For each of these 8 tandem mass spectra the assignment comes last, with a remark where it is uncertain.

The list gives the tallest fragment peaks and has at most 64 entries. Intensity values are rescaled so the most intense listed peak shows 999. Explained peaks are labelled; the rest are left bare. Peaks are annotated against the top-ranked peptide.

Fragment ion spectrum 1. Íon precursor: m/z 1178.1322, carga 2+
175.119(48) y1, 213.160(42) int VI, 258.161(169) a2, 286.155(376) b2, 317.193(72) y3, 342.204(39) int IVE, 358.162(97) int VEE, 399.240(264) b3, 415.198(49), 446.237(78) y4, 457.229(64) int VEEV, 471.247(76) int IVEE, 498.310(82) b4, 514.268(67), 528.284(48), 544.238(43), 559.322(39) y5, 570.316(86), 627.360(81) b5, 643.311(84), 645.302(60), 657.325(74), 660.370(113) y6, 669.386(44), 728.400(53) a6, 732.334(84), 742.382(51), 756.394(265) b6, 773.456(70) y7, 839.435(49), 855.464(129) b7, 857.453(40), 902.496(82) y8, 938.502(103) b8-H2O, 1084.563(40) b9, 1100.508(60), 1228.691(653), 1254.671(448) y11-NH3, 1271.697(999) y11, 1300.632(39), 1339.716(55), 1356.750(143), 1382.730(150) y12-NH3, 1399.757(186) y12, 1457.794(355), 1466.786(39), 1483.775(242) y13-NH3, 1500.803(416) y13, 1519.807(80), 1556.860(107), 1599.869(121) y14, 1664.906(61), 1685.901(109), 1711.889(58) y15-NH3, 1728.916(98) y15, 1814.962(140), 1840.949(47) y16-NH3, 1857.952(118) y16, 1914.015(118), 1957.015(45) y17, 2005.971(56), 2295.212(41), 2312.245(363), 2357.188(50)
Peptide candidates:
1. WVIVEEVTQPTK[Carbamyl]EITLEAAR, probability 85%
Calculated mass: 2354.2482 Da; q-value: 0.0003; Observed mass: 2354.250 Da

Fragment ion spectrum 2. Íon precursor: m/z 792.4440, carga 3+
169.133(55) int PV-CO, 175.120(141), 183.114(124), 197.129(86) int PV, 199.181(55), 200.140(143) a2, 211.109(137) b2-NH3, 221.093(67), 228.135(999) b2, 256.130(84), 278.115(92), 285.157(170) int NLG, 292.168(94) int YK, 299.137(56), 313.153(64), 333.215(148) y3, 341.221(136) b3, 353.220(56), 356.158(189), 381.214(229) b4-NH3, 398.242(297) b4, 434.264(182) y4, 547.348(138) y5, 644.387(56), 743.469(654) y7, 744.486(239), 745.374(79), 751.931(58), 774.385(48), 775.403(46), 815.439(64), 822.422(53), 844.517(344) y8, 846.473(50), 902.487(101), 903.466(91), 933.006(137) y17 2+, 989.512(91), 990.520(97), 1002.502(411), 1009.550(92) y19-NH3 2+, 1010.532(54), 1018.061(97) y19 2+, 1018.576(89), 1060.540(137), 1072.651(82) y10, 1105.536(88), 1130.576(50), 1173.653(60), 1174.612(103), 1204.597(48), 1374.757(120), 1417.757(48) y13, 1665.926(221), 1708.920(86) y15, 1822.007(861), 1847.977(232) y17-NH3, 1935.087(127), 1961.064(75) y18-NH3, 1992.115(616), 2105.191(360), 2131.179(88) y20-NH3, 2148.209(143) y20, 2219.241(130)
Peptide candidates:
1. INLGIGVYKDETGK[Carbamyl]TPVLTSVK, probability 85%
Calculated mass: 2374.3108 Da; Observed mass: 2374.310 Da

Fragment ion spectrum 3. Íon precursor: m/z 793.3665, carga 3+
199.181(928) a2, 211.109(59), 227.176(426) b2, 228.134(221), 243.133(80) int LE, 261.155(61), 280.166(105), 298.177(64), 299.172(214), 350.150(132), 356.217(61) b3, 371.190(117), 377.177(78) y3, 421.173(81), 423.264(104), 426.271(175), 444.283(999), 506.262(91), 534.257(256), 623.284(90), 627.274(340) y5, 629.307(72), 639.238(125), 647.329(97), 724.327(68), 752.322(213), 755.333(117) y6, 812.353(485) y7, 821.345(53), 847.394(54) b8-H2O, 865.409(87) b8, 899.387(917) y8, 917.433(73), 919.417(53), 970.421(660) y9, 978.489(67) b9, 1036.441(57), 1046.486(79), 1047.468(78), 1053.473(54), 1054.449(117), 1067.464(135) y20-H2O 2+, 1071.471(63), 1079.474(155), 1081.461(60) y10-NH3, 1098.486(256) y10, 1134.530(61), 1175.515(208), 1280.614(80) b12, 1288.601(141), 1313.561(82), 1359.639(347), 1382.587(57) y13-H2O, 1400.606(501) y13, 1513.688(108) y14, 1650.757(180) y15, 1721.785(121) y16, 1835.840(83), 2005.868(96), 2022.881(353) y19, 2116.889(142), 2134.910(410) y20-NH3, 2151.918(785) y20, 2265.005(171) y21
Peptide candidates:
1. LLEGEDAHLSSQQASGQSYSS[Formyl]R, probability 45%
2. LLEGEDAHLSSQQASGQSYS[Formyl]SR, probability 40%
Positional isomers that this scan does not fully resolve.
Protein match: Keratin, type I cytoskeletal 16 (KRT16, P08779); Species: Homo sapiens; Observed mass: 2377.078 Da

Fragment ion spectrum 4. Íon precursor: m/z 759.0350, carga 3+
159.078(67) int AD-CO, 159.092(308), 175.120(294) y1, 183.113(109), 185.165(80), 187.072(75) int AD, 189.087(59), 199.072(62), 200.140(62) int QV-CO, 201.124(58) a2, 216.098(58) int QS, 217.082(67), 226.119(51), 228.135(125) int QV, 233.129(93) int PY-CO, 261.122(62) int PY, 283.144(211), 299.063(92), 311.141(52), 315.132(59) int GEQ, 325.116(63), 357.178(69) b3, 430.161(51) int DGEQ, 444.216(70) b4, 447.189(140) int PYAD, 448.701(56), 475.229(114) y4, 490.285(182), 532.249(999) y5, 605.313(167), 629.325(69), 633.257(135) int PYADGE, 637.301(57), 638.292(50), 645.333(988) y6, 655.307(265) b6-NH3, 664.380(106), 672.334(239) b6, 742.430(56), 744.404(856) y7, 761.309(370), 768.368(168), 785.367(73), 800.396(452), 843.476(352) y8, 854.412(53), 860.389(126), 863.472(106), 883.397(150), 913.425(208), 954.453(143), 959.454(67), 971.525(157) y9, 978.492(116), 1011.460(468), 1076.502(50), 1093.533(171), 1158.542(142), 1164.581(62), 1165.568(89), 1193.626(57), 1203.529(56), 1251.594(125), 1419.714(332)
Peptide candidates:
1. LDQSGK[Carbamyl]PYADGEQVVIGGNER, probability 90%
Calculated mass: 2274.0877 Da; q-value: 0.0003; Protein match: Thymidine kinase (tdk, A0A7H8UG18); Species: Enterobacter cloacae; Observed mass: 2274.083 Da

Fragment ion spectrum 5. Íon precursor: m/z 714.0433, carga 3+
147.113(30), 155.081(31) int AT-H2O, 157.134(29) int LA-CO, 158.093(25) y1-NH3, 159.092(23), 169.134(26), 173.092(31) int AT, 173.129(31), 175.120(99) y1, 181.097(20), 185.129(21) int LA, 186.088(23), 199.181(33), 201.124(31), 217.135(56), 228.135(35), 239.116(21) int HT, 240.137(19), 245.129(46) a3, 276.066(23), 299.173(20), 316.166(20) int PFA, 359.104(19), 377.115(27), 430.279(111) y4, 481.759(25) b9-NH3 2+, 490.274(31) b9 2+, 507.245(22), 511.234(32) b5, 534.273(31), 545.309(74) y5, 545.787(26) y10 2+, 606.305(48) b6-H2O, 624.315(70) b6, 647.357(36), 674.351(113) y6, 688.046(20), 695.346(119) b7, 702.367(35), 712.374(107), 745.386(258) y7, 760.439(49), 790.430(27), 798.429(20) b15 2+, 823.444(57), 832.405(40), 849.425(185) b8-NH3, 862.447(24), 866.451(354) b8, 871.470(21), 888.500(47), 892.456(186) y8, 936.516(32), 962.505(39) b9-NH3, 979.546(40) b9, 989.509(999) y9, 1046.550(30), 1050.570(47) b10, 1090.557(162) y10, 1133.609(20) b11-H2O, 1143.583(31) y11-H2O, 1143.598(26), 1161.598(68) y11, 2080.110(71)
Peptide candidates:
1. NSAHTLAK[Carbamyl]LATPFAEDAALR, probability 90%
Calculated mass: 2139.1073 Da; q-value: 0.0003; Observed mass: 2139.108 Da

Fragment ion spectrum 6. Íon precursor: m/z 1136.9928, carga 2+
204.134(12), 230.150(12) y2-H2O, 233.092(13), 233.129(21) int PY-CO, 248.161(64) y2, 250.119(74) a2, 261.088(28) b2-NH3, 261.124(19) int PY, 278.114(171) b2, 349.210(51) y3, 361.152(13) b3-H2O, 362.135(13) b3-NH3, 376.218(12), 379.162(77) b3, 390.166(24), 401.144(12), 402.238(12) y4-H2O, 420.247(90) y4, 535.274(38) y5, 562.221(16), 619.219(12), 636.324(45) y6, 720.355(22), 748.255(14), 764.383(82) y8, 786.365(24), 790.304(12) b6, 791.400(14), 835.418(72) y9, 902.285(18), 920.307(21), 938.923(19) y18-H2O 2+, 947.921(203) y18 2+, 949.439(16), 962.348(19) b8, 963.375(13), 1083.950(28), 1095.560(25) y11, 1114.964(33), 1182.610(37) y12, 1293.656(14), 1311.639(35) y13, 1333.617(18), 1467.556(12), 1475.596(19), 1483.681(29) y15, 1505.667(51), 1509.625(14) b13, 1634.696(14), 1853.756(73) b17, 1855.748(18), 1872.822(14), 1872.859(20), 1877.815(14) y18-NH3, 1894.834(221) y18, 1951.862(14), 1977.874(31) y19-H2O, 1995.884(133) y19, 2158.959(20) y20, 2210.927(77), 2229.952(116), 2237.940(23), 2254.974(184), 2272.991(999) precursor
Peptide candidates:
1. NYTPYEGDESFLAGATDATTK with a sodium ion in place of a proton (+21.982 Da) (unlocalised), probability 90%
Observed mass: 2271.971 Da

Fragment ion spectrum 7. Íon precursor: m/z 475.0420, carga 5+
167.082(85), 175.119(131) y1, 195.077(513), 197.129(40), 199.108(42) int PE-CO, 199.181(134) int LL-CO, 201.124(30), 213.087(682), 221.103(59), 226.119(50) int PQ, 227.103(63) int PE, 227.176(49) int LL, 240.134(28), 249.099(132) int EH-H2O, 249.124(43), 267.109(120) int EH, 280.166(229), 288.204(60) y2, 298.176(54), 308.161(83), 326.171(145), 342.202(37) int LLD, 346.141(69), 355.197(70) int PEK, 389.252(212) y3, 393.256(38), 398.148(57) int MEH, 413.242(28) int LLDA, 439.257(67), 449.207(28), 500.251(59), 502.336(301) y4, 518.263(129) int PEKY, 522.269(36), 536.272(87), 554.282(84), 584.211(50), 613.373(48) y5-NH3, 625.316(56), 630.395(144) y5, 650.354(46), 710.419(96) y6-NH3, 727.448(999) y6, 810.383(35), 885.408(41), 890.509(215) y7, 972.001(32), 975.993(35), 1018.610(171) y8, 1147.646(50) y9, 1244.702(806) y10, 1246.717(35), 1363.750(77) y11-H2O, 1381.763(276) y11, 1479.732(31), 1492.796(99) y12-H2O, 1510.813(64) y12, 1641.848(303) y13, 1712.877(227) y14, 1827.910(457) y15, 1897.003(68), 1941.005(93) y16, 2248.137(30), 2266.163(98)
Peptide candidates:
1. [Carbamidomethyl]-EMLLDAMEHPEKYPQLTIR, probability 50%
2. EM[Carbamidomethyl]LLDAMEHPEKYPQLTIR, probability 5%
3. EMLLD[Carbamidomethyl]AMEHPEKYPQLTIR, probability 5%
Positional isomers that this scan does not fully resolve.
Observed mass: 2370.174 Da

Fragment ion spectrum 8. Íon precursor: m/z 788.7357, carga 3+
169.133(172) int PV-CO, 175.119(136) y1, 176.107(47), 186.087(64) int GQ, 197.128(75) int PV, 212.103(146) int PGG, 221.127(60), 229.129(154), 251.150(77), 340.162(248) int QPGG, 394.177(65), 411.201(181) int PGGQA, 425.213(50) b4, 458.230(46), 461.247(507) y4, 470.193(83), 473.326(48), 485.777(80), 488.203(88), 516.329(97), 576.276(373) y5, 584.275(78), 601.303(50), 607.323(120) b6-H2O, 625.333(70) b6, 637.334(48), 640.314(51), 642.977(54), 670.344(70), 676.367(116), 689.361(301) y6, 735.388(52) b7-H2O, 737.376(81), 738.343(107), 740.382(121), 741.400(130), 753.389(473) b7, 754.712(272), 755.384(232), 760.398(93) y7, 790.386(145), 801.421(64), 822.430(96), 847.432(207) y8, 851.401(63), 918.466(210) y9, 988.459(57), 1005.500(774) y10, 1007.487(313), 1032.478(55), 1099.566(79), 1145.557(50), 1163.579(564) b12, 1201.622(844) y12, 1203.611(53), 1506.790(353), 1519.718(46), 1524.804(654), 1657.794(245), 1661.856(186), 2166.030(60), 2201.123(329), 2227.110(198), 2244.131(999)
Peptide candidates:
1. ISHSSIQPGGQAPVSASALN[Deamidated]ANTR, probability 98%
Calculated mass: 2363.1830 Da; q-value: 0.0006; Observed mass: 2363.185 Da

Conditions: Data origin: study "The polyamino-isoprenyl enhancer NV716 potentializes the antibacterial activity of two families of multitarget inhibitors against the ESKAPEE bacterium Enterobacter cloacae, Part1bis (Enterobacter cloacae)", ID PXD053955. Derived from Enterobacter cloacae. For digestion, trypsin was used. The data come from Q Exactive Plus. Note that fragments of known charge are reported as if singly charged.